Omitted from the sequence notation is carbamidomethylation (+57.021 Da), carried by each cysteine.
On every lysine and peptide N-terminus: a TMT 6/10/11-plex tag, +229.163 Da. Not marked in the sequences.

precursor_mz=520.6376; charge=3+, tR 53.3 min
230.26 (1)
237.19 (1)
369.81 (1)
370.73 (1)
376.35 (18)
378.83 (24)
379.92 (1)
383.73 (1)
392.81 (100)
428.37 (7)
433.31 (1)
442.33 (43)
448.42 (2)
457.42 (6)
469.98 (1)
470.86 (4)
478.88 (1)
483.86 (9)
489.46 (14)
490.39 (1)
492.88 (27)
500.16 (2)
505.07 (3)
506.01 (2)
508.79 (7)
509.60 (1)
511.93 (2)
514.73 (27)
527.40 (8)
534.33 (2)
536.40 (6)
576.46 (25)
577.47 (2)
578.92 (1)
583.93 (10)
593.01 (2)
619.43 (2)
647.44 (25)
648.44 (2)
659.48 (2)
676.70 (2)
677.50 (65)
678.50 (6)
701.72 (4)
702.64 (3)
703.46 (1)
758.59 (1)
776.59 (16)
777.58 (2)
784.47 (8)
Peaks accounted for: 376.35 -> y1, 489.46 -> y2, 576.46 -> y3, 677.50 -> y4, 776.59 -> y5, 457.42 -> y6^2, 647.44 -> b4, 784.47 -> b5, 392.81 -> b5^2, 442.33 -> b6^2, 492.88 -> b7^2, 536.40 -> b8^2, 593.01 -> b9^2, 505.07 -> y7-H2O^2, 483.86 -> b7-H2O^2, 527.40 -> b8-H2O^2, 583.93 -> b9-H2O^2, 619.43 -> a4, 514.73 -> precursor-H2O^3, 490.39 -> y2+i, 577.47 -> y3+i, 648.44 -> b4+i, 678.50 -> y4+i, 777.58 -> y5+i
Call: SCGLHVTSIK (99%)
Modifications: only the fixed ones
Calculated mass: 1558.8907 Da
Error: +0.2 ppm
Bonds covered: 6 of 9
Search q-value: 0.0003
Organism: Homo sapiens
Precursor neutral mass: 1558.891 Da
Residues whose order the peaks leave open: S1-L4

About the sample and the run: The sample comes from Homo sapiens. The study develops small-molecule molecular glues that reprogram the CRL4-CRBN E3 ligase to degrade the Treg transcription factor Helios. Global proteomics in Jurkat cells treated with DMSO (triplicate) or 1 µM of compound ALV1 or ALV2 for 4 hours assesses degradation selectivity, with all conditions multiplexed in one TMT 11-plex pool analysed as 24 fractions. The sample: run type: fraction series; strain: Jurkat; material: cells; health: T-cell acute lymphoblastic leukemia cell line; time: 4 hours; tmt channels: vehicle (DMSO) x3, ALV1 1 µM, ALV2 1 µM; fraction: 18. Enzyme: trypsin. Instrument: Orbitrap Fusion Lumos (fragmentation by CID). Fragment tolerance: 0.5 m/z.